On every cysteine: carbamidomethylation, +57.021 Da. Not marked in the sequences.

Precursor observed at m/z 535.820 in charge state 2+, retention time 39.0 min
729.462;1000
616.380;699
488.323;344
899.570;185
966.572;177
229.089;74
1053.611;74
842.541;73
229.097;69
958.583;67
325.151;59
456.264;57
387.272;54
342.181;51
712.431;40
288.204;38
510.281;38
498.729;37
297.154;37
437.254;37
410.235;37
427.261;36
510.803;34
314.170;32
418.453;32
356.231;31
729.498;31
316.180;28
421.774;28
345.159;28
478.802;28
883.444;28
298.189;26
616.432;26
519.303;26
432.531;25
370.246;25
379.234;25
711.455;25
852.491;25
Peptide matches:
* NGGILQTVLR (confidence 0.99)
PTMs: none
Elemental formula: C46H83N15O14
Theoretical neutral mass: 1069.6244 Da
Matched intensity: 74%
Backbone bonds with an ion: 8 of 9
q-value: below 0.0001
Protein: Aconitate hydratase (acnA, Q57FS8)
Taxon: Brucella abortus
Neutral mass: 1069.625 Da
Order not shown by the fragments: L9-R10
Peak identities:
288.204,y2
387.272,y3
488.323,y4
616.380,y5
729.462,y6
842.541,y7
421.774,y7^2
899.570,y8
478.802,y9^2
229.097,b3
342.181,b4
370.246,y3-NH3
711.455,y6-H2O
712.431,y6-NH3
356.231,y6-H2O^2
325.151,b4-NH3
437.254,b5-H2O

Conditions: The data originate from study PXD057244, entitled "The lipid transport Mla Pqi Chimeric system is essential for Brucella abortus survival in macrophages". The material is from Brucella abortus. Recorded for this sample: material: cell lysate; extract: Strep-tag affinity pull-down of MpcA (MagStrep XT beads). Protease for the digest: trypsin. Spectra were acquired on timsTOF Pro.